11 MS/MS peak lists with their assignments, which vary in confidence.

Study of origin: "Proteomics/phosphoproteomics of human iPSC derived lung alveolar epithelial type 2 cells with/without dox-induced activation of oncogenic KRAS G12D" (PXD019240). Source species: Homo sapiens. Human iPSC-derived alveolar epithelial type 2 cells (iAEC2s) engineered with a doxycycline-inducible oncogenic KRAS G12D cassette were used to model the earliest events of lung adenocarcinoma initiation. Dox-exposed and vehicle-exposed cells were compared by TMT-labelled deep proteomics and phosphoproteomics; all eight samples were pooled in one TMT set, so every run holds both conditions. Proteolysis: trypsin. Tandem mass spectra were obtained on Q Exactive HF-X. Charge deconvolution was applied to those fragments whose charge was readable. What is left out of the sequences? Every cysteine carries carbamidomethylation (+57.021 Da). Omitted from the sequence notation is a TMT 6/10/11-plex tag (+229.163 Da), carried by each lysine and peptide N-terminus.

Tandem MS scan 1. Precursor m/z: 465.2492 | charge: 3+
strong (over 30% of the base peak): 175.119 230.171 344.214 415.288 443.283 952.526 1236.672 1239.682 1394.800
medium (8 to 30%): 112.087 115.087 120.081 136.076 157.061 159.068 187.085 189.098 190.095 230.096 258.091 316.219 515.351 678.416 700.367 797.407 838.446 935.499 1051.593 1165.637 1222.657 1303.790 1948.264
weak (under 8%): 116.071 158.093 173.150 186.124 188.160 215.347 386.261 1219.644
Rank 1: not identified

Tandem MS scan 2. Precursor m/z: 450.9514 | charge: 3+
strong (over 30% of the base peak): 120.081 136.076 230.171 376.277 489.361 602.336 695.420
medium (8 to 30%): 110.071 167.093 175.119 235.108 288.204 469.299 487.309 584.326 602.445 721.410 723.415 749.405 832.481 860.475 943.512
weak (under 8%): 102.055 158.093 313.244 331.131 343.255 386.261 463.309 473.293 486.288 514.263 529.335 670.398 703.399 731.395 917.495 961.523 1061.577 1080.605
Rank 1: SIGDIFLK, 40% or SIGDFILK, 20% or something unlisted, 40%
Identified fragments for the leading candidate: y1 = 376.28 | y2 = 489.36 | b3 = 487.31 | b4 = 602.34 | b3-H2O = 469.30 | b4-H2O = 584.33 | imm F = 120.08 | intact tag = 230.17

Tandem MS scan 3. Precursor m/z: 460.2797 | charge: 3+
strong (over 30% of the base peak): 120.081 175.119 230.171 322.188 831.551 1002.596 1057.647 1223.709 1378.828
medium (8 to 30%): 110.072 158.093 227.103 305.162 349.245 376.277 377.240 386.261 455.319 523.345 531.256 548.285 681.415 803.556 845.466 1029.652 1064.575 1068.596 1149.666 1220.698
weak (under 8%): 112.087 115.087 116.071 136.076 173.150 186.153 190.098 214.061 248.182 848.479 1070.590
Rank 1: FPKPEFR, 60% or something unlisted, 40%
Identified fragments: y1 = 175.12 | y2 = 322.19 | y4 = 548.29 | y6 = 1002.60 | b1 = 377.24 | b3 = 831.55 | b5 = 1057.65 | y1-NH3 = 158.09 | y2-NH3 = 305.16 | y4-NH3 = 531.26 | a1 = 349.25 | a3 = 803.56 | a5 = 1029.65 | p = 1378.83 | PE internal = 227.10 | PK internal = 455.32 | PKPE internal = 681.42 | imm R-NH3 = 112.09 | imm F = 120.08 | intact tag = 230.17

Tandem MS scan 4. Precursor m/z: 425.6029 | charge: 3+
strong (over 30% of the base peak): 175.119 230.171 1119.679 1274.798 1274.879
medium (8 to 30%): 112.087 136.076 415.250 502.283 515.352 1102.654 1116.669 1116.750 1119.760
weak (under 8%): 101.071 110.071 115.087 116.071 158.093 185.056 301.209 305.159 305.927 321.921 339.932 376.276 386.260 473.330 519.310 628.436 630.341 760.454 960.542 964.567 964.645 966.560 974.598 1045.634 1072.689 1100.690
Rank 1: ANSQLKR, 75% or something unlisted, 25%
Identified fragments: y1 = 175.12 | y6 = 974.60 | b1 = 301.21 | b2 = 415.25 | b3 = 502.28 | b4 = 630.34 | b6 = 1100.69 | y1-NH3 = 158.09 | y2-NH3 = 515.35 | y3-NH3 = 628.44 | a6 = 1072.69 | p = 1274.80 | imm Q = 101.07 | imm R-NH3 = 112.09 | intact tag = 230.17

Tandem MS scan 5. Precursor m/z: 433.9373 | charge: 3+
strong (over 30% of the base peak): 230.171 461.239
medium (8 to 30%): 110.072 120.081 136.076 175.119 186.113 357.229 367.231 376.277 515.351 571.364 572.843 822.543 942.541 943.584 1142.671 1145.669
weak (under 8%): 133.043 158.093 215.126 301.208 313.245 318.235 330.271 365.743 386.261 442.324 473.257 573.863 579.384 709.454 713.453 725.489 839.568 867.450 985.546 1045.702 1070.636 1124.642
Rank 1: ACPPLRK, 30% or something unlisted, 70%
Identified fragments: y1 = 376.28 | y5 = 839.57 | b1 = 301.21 | b2 = 461.24 | y2-NH3 = 515.35 | y4-NH3 = 725.49 | y5-NH3 = 822.54 | imm C(cam) = 133.04 | intact tag = 230.17

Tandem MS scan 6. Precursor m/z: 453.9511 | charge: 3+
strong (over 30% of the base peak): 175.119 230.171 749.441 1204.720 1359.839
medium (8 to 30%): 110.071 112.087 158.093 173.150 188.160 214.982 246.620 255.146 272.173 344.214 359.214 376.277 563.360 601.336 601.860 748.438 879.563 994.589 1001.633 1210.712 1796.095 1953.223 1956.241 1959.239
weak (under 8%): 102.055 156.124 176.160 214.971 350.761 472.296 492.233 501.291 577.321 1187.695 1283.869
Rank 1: EIELKNR, 50% or ELEVRQK, 5% or something unlisted, 45%
Identified fragments for the leading candidate: y1 = 175.12 | y6 = 1001.63 | b1 = 359.21 | b2 = 472.30 | b3 = 601.34 | y1-NH3 = 158.09 | p = 1359.84 | imm E = 102.06 | imm R-NH3 = 112.09 | intact tag = 230.17

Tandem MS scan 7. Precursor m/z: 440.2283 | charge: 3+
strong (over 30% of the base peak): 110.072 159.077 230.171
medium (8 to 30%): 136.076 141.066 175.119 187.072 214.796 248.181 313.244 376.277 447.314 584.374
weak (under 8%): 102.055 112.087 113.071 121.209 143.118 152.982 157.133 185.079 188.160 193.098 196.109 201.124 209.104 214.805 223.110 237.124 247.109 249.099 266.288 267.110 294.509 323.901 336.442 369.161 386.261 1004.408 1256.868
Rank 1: no confident match

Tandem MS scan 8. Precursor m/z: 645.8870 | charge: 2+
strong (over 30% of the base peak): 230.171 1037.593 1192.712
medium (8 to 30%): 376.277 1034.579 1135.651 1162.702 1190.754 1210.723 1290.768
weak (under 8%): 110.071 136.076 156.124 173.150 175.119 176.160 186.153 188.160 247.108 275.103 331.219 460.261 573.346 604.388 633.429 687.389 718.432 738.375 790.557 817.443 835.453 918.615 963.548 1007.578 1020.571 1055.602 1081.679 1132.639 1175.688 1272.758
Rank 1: none found

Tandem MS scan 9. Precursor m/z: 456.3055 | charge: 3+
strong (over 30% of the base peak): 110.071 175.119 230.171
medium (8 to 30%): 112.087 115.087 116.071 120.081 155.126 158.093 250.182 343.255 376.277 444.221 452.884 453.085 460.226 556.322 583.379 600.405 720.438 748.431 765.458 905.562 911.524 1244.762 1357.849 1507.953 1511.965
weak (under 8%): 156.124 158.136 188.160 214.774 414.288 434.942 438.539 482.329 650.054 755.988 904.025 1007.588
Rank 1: unidentified

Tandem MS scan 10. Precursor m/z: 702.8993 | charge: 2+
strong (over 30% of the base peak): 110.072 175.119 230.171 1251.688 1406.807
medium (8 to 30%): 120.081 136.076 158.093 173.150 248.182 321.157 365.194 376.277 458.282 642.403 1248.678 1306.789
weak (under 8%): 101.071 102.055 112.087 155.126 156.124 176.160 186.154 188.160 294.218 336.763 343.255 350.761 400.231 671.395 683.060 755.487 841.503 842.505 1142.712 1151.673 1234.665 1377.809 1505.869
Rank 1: no reliable match

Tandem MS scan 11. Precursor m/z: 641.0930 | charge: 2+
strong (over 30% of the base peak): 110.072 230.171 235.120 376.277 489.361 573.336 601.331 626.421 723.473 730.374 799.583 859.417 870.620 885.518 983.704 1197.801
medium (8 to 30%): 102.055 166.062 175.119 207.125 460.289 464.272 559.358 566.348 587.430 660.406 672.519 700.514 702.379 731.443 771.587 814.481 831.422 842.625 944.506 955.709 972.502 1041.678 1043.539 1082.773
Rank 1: no confident match